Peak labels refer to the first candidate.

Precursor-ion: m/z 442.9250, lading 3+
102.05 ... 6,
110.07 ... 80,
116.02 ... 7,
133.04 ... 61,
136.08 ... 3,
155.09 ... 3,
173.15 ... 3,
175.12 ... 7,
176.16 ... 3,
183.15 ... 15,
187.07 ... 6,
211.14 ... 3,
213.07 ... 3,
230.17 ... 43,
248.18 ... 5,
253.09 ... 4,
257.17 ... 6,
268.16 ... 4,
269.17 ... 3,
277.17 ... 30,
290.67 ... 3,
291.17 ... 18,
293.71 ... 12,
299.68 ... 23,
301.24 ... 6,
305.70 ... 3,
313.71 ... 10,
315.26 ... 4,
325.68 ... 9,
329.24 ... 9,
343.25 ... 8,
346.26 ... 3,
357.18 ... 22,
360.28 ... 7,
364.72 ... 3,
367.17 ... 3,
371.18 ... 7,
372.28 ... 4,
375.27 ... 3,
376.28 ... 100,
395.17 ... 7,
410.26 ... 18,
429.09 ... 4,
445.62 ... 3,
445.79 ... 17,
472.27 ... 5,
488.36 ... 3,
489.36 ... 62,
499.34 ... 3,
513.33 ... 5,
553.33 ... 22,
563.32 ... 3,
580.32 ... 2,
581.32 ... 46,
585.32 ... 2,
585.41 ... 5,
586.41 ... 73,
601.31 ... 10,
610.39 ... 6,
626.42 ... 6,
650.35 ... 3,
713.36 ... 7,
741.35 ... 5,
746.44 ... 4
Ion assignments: y1+ (376.28), y2+ (489.36), y3+ (586.41), y3++ (293.71), y4+ (746.44), b1+ (329.24), b3+ (581.32), b3++ (291.17), b4+ (741.35), b4++ (371.18), b3-H2O+ (563.32), a1+ (301.24), a3+ (553.33), a4+ (713.36), int PI-CO (183.15), int PI (211.14), int DH (253.09), Imm-H (110.07), Imm-C(cam) (133.04), tag ion (230.17)
ID: (tmt)-VDHC(cam)PIK(tmt) (confidence 99%)
PTMs: a TMT 6/10/11-plex tag on the N-terminus, carbamidomethylation on C4 and a TMT 6/10/11-plex tag on K7
Molecular formula: C53[13C]8H101N13[15N]2O15S
Precursor mass error: +0.0 ppm
Matched intensity: 66%
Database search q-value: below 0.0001
Order taken from the database: D2-H3

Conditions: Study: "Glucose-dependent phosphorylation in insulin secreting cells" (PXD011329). The sample was prepared from Rattus norvegicus. Sample conditions: strain: INS-1E; material: cell lysate; medium: Krebs-Ringer bicarbonate HEPES buffer; multiplexed conditions: high glucose 16.7 mM and low glucose 2.5 mM at 5, 30 and 60 min. Protease for the digest: trypsin. Source instrument: LTQ Orbitrap Elite.